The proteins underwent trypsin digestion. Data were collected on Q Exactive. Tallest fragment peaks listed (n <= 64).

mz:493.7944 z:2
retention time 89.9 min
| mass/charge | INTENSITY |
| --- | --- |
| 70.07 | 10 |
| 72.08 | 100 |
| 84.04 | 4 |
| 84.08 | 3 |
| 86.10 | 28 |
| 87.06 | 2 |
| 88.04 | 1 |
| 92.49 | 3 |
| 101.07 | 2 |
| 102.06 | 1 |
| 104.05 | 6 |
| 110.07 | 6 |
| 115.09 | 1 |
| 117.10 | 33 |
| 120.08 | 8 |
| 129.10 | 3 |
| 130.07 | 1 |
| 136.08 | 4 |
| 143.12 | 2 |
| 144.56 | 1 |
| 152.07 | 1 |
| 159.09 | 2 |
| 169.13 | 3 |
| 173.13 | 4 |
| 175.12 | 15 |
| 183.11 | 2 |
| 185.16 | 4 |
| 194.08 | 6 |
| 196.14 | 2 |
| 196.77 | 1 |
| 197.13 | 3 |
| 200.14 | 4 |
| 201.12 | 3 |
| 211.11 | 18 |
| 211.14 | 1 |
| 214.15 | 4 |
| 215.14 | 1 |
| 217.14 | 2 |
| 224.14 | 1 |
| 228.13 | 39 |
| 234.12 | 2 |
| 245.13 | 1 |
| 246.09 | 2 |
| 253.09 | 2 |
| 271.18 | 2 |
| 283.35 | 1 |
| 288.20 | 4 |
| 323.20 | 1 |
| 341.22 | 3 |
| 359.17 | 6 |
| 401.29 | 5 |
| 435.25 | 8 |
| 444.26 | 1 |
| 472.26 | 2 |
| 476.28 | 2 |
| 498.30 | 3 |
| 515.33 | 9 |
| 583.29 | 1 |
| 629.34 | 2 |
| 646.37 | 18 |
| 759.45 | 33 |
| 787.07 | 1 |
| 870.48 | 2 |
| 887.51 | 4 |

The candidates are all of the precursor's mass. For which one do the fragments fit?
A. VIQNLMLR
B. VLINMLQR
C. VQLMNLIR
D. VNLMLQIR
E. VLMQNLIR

Answer: C

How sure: confident, 99%
Peak annotations: y1 = 175.12, y2 = 288.20, y3 = 401.29, y4 = 515.33, y5 = 646.37, y6 = 759.45, y7 = 887.51, y7++ = 444.26, b2 = 228.13, b3 = 341.22, b4 = 472.26, y2-NH3 = 271.18, y4-NH3 = 498.30, y5-NH3 = 629.34, y7-NH3 = 870.48, b2-NH3 = 211.11, b3-H2O = 323.20, a2 = 200.14, internal-LM-CO = 217.14, internal-LM = 245.13, internal-MN = 246.09, internal-LMN = 359.17, imm(V) = 72.08, imm(Q-NH3) = 84.04, imm(L/I) = 86.10, imm(N) = 87.06, imm(Q) = 101.07, imm(M) = 104.05